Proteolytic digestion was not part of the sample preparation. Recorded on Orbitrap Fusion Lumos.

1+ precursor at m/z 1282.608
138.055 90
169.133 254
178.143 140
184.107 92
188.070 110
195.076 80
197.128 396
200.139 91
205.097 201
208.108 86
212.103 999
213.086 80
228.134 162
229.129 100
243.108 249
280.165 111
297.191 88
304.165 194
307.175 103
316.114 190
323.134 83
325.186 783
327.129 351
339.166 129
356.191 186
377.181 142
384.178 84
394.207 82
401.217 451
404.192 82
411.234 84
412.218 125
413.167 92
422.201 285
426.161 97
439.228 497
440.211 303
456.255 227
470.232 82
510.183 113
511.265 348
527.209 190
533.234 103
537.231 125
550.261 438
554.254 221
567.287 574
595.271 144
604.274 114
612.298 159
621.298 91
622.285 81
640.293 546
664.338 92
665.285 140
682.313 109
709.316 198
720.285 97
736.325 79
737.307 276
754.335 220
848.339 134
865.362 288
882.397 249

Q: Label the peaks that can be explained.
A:
205.10  y1
304.17  y2
401.22  y3
316.11  b3
413.17  b4
527.21  b5
640.29  b6
754.34  b7
882.40  b8
511.27  y4-H2O
510.18  b5-NH3
622.29  b6-H2O
736.33  b7-H2O
737.31  b7-NH3
865.36  b8-NH3
612.30  a6
325.19  int(PNL)
327.13  int(DPN)
356.19  int(LNQ)
439.23  int(PNLN)
440.21  int(DPNL)
470.23  int(NLNQ)
567.29  int(PNLNQ)
664.34  int(PNLNQP)

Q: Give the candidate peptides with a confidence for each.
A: AEDPNLNQPVW - 99%

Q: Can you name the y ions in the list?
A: y1, y2 and y3.

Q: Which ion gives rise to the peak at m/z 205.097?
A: m/z: 205.097 | Ion: y1 | Description: the last residue (W), charge 1+

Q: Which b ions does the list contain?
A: b3, b4, b5, b6, b7 and b8.

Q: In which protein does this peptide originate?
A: Centrosome-associated protein 350 (CEP350, Q5VT06), residues 2988 to 2998.